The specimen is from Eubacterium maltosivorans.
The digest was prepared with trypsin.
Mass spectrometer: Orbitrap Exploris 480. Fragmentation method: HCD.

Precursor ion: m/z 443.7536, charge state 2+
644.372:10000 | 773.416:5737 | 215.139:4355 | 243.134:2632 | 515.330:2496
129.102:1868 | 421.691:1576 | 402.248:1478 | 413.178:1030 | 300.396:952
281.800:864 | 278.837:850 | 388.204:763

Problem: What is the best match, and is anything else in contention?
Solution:
* LEEINLR (confidence 99%)

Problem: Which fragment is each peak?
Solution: 644.372 [y5], 773.416 [y6], 215.139 [a2], 243.134 [b2], 515.330 [y4], 402.248 [y3]

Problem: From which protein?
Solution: (2Fe-2S) ferredoxin domain-containing protein (CPZ25_017165, A0A4P9CBI5), residues 16 to 22.